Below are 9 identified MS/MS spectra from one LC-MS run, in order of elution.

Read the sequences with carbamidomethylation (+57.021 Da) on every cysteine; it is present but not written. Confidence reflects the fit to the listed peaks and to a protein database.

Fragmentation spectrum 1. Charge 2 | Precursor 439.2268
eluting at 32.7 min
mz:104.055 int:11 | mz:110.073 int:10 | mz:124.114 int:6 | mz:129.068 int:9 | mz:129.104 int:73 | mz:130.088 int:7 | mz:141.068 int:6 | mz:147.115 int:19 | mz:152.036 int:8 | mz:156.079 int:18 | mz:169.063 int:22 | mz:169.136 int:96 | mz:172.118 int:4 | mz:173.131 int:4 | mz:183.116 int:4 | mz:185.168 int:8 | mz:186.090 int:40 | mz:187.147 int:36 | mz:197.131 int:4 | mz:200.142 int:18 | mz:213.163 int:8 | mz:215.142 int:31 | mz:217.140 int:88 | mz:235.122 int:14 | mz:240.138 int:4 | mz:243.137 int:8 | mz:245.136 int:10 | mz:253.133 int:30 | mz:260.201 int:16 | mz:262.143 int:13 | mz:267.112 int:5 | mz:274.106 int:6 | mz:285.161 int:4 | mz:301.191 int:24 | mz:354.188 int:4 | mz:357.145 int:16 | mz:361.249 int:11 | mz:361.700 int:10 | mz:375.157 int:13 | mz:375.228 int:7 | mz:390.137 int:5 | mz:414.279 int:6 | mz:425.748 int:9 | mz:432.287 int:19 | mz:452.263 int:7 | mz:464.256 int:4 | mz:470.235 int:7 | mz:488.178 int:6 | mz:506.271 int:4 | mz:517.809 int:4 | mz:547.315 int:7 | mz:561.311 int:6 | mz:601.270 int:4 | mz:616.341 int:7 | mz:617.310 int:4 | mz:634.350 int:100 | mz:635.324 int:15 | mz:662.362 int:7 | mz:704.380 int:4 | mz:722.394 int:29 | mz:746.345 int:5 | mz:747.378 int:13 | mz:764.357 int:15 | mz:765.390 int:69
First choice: IEEMIDK, 90%
Chemical formula: C37H64N8O14S; Intensity explained: 18%; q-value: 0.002; Protein's organism: Brochothrix thermosphacta; Precursor neutral mass: 876.439 Da
Interpreted peaks:
imm M	104.055
y_1-H2O	129.104
y_1-NH3	130.088
y_1	147.115
a_2	215.142
b_2	243.137
y_2	262.143
y_3	375.228
y_4	506.271
y_5-H2O	617.310
y_6-H2O	746.345
y_6	764.357
Likely interfering peptide: IMSDATLK, charge 2, m/z 439.74; its peaks: b_2 245.136, y_2 260.201, y_3 361.249, y_4 432.287, y_5 547.315, y_6 634.350, y_7 765.390

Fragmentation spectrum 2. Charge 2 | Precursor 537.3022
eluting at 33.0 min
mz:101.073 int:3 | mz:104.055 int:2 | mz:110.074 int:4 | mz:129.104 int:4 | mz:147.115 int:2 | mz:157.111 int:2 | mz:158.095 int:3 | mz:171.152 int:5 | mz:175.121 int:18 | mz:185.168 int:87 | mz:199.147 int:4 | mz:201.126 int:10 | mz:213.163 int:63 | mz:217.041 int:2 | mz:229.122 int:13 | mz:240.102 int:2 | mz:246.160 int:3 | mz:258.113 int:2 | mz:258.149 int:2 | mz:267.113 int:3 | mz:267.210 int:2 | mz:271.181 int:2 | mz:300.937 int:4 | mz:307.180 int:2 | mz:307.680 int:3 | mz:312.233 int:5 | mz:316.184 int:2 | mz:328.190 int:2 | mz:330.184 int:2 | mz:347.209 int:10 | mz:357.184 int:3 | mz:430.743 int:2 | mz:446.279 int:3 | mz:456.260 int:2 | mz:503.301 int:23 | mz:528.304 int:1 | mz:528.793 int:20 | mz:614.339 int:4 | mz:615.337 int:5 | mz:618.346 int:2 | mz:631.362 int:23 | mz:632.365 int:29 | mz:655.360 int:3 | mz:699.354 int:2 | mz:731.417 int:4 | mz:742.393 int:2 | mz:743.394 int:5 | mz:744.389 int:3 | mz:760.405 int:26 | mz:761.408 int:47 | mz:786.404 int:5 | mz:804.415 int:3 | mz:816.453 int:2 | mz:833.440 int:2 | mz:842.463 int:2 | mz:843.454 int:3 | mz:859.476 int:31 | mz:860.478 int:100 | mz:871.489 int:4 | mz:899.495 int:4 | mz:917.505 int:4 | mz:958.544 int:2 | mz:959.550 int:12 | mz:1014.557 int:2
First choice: RIGEGAAMLR, 90%
Chemical formula: C44H80N16O13S; Intensity explained: 12%; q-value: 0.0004; Protein's organism: Brochothrix thermosphacta; Precursor neutral mass: 1072.590 Da
Interpreted peaks:
imm M	104.055
y_1-H2O	157.111
y_1-NH3	158.095
y_1	175.121
y_2-NH3	271.181
b_7^2+	328.190
b_4	456.260
prec-H2O^2+	528.304
prec-NH3^2+	528.793
y_6	618.346
b_7	655.360
b_8	786.404
y_8	804.415
a_9	871.489
b_9	899.495
y_9	917.505
Likely interfering peptide: IVVEQGVTAR, charge 2, m/z 536.32; its peaks: b_2 213.163, y_2 246.160, b_3 312.233, y_3 347.209, y_4 446.279, y_5 503.301, y_6 631.362, y_7 760.405, y_8 859.476, y_9 958.544

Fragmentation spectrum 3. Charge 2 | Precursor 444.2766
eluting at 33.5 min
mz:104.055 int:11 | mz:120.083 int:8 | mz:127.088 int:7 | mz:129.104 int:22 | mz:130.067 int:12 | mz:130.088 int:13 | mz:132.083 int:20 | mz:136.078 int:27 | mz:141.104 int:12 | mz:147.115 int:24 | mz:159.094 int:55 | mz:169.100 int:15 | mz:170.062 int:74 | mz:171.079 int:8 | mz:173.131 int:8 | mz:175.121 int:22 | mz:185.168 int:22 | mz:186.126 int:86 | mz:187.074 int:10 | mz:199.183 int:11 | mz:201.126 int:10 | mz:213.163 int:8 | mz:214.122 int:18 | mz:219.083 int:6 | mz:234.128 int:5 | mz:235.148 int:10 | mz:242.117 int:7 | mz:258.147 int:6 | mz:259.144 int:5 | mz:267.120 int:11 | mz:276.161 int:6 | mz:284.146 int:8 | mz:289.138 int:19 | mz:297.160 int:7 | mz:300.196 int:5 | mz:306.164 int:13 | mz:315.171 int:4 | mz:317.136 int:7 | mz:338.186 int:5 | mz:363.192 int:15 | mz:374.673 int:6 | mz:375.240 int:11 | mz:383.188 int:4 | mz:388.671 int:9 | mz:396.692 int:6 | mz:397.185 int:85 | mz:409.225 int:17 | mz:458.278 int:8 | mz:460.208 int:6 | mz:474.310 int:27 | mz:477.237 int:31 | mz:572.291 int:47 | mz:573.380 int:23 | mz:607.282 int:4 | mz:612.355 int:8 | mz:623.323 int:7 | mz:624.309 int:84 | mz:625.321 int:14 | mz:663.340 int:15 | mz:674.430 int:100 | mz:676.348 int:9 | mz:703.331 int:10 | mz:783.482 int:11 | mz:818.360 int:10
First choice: NVTVVVTR, 99%
Chemical formula: C38H70N12O12; Intensity explained: 26%; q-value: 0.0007; Protein's organism: Brochothrix thermosphacta; Precursor neutral mass: 886.539 Da
Interpreted peaks:
y_1	175.121
a_2	186.126
b_2	214.122
y_2-NH3	259.144
b_3-H2O	297.160
internal VTV	300.196
b_3	315.171
y_3	375.240
y_4	474.310
y_5	573.380
y_6	674.430

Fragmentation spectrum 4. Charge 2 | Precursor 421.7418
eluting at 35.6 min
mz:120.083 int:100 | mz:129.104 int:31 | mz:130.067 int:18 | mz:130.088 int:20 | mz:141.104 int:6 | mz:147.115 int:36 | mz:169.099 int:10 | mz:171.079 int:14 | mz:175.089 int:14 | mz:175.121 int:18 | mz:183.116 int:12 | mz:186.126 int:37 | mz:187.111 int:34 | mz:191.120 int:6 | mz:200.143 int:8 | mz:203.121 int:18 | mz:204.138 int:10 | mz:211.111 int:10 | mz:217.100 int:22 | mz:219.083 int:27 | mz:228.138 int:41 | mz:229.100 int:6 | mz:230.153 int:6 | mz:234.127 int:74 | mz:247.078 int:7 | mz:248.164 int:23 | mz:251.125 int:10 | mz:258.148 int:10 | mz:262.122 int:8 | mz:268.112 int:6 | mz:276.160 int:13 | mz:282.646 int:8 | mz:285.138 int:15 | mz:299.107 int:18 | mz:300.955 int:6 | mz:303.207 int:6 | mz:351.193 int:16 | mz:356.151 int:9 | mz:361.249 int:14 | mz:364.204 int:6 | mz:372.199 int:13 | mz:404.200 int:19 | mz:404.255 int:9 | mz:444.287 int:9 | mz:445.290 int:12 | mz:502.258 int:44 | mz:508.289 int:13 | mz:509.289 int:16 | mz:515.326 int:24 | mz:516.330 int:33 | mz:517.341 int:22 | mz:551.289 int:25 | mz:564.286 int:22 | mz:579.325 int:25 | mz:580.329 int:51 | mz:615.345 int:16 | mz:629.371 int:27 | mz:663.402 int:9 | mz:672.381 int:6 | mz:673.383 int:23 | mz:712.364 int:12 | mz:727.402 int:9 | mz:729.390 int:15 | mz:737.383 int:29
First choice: LNLPEEK, 99%
Chemical formula: C37H63N9O13; Intensity explained: 21%; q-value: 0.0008; Protein's organism: Brochothrix thermosphacta; Precursor neutral mass: 841.469 Da
Interpreted peaks:
y_1-H2O	129.104
y_1-NH3	130.088
y_1	147.115
a_2	200.143
b_2-NH3	211.111
b_2	228.138
y_2-H2O	258.148
y_2	276.160
y_4	502.258
y_5	615.345
y_6-NH3	712.364
y_6	729.390

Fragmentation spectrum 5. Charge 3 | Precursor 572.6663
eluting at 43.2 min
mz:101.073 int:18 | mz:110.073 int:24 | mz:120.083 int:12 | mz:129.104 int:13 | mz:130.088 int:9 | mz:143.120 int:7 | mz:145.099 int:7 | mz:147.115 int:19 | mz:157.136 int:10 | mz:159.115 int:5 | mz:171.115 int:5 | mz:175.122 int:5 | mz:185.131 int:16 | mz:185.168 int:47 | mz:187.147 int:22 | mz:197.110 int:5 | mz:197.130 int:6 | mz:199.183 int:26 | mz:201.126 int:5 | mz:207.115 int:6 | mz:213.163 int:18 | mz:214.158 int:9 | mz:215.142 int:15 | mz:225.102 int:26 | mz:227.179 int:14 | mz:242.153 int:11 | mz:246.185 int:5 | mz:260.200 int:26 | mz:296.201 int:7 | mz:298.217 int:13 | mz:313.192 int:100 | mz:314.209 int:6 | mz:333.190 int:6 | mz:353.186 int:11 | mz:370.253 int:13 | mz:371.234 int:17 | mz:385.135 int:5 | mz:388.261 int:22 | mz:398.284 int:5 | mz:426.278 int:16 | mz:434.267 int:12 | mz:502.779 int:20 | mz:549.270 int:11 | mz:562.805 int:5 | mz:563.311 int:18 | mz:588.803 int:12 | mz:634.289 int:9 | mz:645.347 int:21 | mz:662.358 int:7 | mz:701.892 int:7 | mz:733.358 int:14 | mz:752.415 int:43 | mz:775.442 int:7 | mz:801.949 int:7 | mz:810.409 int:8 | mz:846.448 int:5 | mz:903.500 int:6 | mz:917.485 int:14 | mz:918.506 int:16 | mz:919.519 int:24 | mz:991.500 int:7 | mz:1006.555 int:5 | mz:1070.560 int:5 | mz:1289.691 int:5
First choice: IVTILGDTRPTDTSVK, 99%
Chemical formula: C74H130N20O26; Intensity explained: 29%; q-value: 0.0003; Protein's organism: Brochothrix thermosphacta; Precursor neutral mass: 1714.977 Da
Interpreted peaks:
y_1-H2O	129.104
y_1-NH3	130.088
y_1	147.115
a_2	185.168
b_2	213.163
y_2	246.185
b_3-H2O	296.201
b_3	314.209
y_4	434.267
y_9^2+	502.779
y_11^2+	588.803
y_12^2+	645.347
y_13^2+	701.892
y_14^2+	752.415
y_15^2+	801.949
y_8	903.500
y_12	1289.691

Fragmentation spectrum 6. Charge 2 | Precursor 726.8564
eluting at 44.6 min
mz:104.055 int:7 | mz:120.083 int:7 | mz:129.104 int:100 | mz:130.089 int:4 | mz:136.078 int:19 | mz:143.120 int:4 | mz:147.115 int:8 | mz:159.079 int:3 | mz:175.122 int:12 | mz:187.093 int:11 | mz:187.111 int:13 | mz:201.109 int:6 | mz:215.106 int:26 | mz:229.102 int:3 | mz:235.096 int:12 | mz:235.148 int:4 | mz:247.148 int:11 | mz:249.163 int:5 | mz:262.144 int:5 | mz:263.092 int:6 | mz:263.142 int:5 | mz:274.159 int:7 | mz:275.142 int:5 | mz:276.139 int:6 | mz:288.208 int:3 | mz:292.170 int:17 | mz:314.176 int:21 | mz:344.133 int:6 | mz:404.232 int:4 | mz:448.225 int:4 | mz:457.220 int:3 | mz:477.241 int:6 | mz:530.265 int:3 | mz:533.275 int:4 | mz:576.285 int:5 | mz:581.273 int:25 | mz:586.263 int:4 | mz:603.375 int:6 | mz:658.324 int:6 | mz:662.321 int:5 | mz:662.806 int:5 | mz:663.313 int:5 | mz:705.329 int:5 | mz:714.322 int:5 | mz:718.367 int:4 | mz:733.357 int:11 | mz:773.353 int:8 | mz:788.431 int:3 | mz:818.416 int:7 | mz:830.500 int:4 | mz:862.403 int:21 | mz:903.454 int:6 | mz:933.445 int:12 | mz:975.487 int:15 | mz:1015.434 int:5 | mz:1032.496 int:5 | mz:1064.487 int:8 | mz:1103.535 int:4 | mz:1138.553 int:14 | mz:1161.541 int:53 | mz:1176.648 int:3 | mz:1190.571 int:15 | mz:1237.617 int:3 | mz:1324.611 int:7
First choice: KYPMDIEQWDK, 99%
Chemical formula: C66H97N15O20S; Intensity explained: 51%; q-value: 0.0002; Precursor neutral mass: 1451.698 Da
Interpreted peaks:
imm M	104.055
y_1-H2O	129.104
y_1-NH3	130.089
imm Y	136.078
y_1	147.115
y_2	262.144
b_2-H2O	274.159
b_2-NH3	275.142
b_2	292.170
internal PMD	344.133
y_3	448.225
internal PMDI	457.220
y_4	576.285
y_9^2+	581.273
internal PMDIE	586.263
y_10^2+	662.806
y_10^2+ isotope	663.313
y_5	705.329
internal PMDIEQ	714.322
y_6	818.416
y_7	933.445
y_8	1064.487
y_9	1161.541
y_10	1324.611
Likely interfering peptide: DVVYIEAEESAAR, charge 2, m/z 726.37; its peaks: y_1 175.122, b_2 215.106, b_3 314.176, y_4 404.232, b_4 477.241, y_5 533.275, y_6 662.321, y_7 733.357, y_8 862.403, y_9 975.487, y_10 1138.553, y_11 1237.617

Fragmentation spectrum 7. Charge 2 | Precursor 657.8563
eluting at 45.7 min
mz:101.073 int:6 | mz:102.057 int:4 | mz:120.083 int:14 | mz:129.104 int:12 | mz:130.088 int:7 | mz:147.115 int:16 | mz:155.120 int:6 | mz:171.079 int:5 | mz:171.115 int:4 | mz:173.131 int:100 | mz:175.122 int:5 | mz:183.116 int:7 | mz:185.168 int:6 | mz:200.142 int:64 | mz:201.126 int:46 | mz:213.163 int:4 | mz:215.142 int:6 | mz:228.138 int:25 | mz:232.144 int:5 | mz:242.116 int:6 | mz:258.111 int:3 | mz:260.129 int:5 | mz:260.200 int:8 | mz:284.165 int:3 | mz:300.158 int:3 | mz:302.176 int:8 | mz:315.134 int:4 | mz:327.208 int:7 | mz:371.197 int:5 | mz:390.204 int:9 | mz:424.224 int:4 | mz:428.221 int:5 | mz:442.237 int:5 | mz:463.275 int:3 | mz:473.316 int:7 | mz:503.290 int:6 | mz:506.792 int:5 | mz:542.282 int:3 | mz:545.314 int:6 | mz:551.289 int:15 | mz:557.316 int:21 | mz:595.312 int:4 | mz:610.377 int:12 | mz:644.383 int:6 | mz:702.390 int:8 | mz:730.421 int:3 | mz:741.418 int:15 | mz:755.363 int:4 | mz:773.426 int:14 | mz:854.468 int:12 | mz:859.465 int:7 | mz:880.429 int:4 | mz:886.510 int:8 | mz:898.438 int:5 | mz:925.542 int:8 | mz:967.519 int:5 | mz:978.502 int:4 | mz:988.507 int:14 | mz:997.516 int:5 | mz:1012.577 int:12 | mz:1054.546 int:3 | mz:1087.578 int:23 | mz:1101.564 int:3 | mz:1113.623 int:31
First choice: NIVEENLLNEK, 99%
Chemical formula: C56H95N15O21; Intensity explained: 28%; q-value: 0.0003; Precursor neutral mass: 1313.698 Da
Interpreted peaks:
imm E	102.057
y_1-H2O	129.104
y_1-NH3	130.088
y_1	147.115
a_2	200.142
b_2	228.138
b_3	327.208
y_3	390.204
y_4	503.290
y_6	730.421
y_7	859.465
y_8	988.507
y_9	1087.578
Likely interfering peptide: LGEQIEVEIQR, charge 2, m/z 657.37; its peaks: b_2 171.115, y_1 175.122, b_3 300.158, b_4 428.221, y_4 545.314, y_5 644.383, y_6 773.426, y_7 886.510

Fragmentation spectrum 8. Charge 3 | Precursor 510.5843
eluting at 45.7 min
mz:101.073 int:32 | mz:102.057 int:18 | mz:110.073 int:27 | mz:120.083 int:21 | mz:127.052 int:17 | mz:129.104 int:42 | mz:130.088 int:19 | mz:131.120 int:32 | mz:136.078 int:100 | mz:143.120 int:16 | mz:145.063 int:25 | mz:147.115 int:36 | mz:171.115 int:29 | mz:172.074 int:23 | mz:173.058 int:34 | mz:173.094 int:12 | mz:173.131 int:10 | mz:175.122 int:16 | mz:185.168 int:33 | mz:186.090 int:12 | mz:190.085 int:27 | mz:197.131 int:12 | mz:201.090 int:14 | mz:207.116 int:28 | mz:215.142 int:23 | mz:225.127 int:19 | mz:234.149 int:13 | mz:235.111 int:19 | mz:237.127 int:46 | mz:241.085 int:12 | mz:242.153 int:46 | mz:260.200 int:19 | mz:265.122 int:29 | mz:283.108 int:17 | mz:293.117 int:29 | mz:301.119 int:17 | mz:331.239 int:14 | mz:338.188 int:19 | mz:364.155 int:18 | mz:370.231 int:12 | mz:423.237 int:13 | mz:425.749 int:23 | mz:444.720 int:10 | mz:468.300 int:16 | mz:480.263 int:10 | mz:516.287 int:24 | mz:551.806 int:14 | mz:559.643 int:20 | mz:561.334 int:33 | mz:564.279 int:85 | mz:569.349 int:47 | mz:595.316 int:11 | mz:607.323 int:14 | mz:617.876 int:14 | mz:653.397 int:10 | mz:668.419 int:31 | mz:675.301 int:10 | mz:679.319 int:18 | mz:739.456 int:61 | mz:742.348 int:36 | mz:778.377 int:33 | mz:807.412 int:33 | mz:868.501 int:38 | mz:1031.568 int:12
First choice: SKEDQSLGDFFEK, 90%
Chemical formula: C67H100N16O25; Intensity explained: 8%; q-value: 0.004; Protein's organism: Brochothrix thermosphacta; Precursor neutral mass: 1528.731 Da
Interpreted peaks:
imm F	120.083
y_1-NH3	130.088
y_1	147.115
b_3^2+	173.094
b_6	675.301
y_6	742.348

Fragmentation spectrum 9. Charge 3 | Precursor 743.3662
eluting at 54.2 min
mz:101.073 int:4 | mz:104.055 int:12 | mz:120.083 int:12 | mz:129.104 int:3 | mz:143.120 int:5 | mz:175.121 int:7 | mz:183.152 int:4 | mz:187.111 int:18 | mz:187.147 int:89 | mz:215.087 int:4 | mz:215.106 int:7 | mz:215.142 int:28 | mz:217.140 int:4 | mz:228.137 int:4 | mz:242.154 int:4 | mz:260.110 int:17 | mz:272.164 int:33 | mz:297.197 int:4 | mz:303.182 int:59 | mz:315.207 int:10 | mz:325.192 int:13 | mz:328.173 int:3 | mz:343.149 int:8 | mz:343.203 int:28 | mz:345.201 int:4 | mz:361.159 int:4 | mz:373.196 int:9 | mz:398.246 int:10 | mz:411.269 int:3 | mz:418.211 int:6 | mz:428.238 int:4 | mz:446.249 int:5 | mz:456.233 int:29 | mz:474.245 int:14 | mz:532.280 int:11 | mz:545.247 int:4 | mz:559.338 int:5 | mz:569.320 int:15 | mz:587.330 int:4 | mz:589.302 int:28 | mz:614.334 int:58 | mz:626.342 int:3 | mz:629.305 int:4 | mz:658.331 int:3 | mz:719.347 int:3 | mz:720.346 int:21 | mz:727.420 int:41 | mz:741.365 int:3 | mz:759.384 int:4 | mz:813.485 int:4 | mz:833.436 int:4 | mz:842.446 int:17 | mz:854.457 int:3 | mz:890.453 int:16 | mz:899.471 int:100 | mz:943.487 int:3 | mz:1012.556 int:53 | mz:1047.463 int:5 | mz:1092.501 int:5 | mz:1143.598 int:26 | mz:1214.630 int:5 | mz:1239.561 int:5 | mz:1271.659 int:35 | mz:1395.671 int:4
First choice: DVSFEVDKGDFVGIMGPSGSGK, 90%
Chemical formula: C97H150N24O34S; Intensity explained: 15%; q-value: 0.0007; Protein's organism: Brochothrix thermosphacta; Precursor neutral mass: 2227.077 Da
Interpreted peaks:
imm M	104.055
imm F	120.083
y_1-H2O	129.104
a_2	187.111
b_2	215.106
y_6	532.280
y_7	589.302
y_8	720.346
y_9	833.436
y_10	890.453
b_10	1092.501
b_11	1239.561
b_13	1395.671
Likely interfering peptide: TIGAMLGDLPVDQR, charge 2, m/z 743.40; its peaks: y_1 175.121, b_2 215.142, b_3 272.164, y_2 303.182, b_4 343.203, y_3 418.211, b_5 474.245, b_6 587.330, y_5 614.334, y_6 727.420, b_8 759.384, y_7 842.446, y_8 899.471, y_9 1012.556, y_10 1143.598, y_11 1214.630, y_12 1271.659

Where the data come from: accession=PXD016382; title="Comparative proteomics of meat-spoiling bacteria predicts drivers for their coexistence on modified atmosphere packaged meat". Sample conditions: material: bacterial cells; medium: meat simulation medium; time: exponential growth phase. Proteins were subjected to digestion with trypsin. The measurements used Q Exactive HF-X as the mass spectrometer and HCD for fragmentation.